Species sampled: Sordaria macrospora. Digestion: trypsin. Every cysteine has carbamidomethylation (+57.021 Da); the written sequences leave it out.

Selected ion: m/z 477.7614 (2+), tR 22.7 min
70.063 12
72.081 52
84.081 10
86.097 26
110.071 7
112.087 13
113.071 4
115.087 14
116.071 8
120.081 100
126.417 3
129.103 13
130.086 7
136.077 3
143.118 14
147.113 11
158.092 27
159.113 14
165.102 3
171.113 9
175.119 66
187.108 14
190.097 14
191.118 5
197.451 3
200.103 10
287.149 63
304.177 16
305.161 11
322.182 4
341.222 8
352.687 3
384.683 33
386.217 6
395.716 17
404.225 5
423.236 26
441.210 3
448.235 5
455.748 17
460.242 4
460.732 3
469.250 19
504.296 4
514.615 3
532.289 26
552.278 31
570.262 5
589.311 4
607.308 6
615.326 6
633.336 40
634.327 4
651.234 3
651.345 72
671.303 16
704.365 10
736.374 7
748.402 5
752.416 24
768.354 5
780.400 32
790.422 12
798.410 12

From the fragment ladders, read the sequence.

Precursor m/z 477.7614 at 2+ works out to 953.508 Da neutral mass.

Here is the y series, read from the C-terminus and starting from water plus a proton (19.018):
y1 175.119: +156.101 = R
y2 322.182: +147.063 = F
y3 423.236: +101.054 = T
y4 552.278: +129.042 = E
y5 651.345: +99.067 = V
Between the last y ion and the whole peptide (MH+): 303.17 = maybe F + R; order not shown

b series, N-terminal end first, starting from the mass of a proton (1.007):
b2 304.177: +303.170 = maybe F + R; order not shown
b4 532.289: +228.112 = maybe D + L/I, or E + V, or M + P; order not shown
b5 633.336: +101.047 = T
b6 780.400: +147.064 = F
Mass difference, last b ion to MH+ minus H2O: 156.10 = R

Result: [303.170 Da]VETFR, incomplete where a mass is shown.

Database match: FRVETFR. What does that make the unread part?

The gap of 303.170 is FR, calculated 303.170.
Peptide mass: 953.508 Da (calculated).

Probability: 99%
Annotated peaks: 72.081 is imm(V), 112.087 is imm(R-NH3), 120.081 is imm(F), 158.092 is y1-NH3, 175.119 is y1, 287.149 is b2-NH3, 304.177 is b2, 305.161 is y2-NH3, 322.182 is y2, 386.217 is b3-NH3, 395.716 is y6-NH3++, 404.225 is y6++, 423.236 is y3, 469.250 is parent-NH3++, 504.296 is a4, 532.289 is b4, 552.278 is y4, 615.326 is b5-H2O, 633.336 is b5, 634.327 is y5-NH3, 651.345 is y5, 780.400 is b6, 790.422 is y6-NH3